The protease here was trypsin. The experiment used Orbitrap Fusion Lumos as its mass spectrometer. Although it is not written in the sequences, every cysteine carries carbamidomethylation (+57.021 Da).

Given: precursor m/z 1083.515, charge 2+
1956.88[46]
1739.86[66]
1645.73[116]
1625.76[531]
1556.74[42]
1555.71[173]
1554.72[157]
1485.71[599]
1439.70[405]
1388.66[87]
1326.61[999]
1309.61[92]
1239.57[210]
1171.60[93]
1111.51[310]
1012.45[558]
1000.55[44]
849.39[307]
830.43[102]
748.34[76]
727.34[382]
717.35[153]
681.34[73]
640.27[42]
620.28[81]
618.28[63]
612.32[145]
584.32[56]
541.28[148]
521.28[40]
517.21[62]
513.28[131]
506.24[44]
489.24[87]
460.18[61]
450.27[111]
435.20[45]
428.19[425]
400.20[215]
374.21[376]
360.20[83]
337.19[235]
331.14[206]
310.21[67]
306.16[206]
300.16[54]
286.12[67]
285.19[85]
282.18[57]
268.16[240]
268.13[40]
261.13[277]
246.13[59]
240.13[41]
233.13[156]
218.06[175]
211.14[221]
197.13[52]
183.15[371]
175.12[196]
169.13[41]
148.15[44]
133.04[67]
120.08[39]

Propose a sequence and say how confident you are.
M(+15.99)LLFCPGCGNGLIVEEGQR
Est. probability: 99%
Next best: none in contention

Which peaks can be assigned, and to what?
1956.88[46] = ?
1739.86[66] = ?
1645.73[116] = y15+
1625.76[531] = ?
1556.74[42] = ?
1555.71[173] = ?
1554.72[157] = ?
1485.71[599] = y14+
1439.70[405] = ?
1388.66[87] = y13+
1326.61[999] = ?
1309.61[92] = ?
1239.57[210] = ?
1171.60[93] = y11+
1111.51[310] = ?
1012.45[558] = ?
1000.55[44] = y9+
849.39[307] = ?
830.43[102] = y7+
748.34[76] = ?
727.34[382] = ?
717.35[153] = y6+
681.34[73] = ?
640.27[42] = ?
620.28[81] = ?
618.28[63] = y5+
612.32[145] = ?
584.32[56] = ?
541.28[148] = ?
521.28[40] = b4+
517.21[62] = ?
513.28[131] = ?
506.24[44] = ?
489.24[87] = y4+
460.18[61] = ?
450.27[111] = ?
435.20[45] = ?
428.19[425] = ?
400.20[215] = ?
374.21[376] = b3+
360.20[83] = y3+
337.19[235] = ?
331.14[206] = ?
310.21[67] = b3-CH4SO+
306.16[206] = ?
300.16[54] = ?
286.12[67] = ?
285.19[85] = ?
282.18[57] = ?
268.16[240] = ?
268.13[40] = ?
261.13[277] = b2+
246.13[59] = ?
240.13[41] = ?
233.13[156] = a2+
218.06[175] = ?
211.14[221] = ?
197.13[52] = b2-CH4SO+
183.15[371] = ?
175.12[196] = y1+
169.13[41] = ?
148.15[44] = ?
133.04[67] = imm C(cam)
120.08[39] = imm F

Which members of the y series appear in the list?
y1, y3, y4, y5, y6, y7, y9, y11, y13, y14 and y15.

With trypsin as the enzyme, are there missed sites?
No site was missed.

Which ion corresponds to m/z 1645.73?
The ion observed at m/z 1645.73 is y15+. It represents the last 15 residues (CPGCGNGLIVEEGQR), charge 1+.